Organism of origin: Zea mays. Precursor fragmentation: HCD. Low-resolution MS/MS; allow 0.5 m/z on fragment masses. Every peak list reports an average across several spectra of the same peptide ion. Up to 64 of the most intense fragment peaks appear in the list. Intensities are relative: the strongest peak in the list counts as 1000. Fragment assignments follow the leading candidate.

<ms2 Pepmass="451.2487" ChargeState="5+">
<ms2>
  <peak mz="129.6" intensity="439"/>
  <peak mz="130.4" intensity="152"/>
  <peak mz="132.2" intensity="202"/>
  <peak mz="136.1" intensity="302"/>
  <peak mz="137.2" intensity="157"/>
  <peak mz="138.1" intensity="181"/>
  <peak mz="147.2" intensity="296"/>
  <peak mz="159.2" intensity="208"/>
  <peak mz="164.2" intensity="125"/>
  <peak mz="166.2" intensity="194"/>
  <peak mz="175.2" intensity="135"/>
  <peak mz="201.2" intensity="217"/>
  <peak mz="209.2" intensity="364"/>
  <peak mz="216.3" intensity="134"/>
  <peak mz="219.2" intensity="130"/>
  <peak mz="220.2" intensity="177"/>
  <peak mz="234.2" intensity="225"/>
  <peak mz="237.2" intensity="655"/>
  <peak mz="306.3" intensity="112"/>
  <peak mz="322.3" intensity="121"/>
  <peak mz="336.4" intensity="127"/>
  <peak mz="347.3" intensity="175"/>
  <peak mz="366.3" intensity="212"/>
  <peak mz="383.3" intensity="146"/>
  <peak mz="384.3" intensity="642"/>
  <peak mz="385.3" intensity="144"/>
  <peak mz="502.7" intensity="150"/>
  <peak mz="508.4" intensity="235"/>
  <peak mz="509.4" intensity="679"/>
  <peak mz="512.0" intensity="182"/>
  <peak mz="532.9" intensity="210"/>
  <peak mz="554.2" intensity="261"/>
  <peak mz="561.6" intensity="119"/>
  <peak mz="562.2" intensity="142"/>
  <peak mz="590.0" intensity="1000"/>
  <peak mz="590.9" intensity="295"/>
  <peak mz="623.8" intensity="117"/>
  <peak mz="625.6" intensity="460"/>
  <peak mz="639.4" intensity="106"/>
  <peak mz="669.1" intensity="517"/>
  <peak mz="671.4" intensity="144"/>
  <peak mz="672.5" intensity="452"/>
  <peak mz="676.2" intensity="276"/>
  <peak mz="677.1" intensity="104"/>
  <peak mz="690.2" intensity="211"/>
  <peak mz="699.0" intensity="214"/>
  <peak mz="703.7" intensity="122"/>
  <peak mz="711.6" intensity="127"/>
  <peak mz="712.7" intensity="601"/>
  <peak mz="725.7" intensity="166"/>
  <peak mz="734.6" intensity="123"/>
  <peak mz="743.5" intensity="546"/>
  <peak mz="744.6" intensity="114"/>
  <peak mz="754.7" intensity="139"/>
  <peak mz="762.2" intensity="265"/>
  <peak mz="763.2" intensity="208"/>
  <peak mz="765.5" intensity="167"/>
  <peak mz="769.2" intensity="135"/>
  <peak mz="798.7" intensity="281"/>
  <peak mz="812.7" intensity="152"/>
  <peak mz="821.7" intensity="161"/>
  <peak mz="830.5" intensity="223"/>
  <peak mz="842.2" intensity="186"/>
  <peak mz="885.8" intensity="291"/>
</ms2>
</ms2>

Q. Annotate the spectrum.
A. {"y1+": 147.2, "y2-H2O+": 216.3, "a2+": 219.2, "y2+": 234.2, "y3+": 347.3, "b3-H2O+": 366.3, "b3+": 384.3, "b3+ 13C": 385.3, "y14+++": 509.4, "b6-H2O+": 639.4, "y13++": 734.6, "y15++": 798.7, "y16++": 842.2, "y17++ or y8+": 885.8}

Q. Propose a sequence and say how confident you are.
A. {"FVHVSSAGVTRPERPGLDLSK": "confident, 99%"}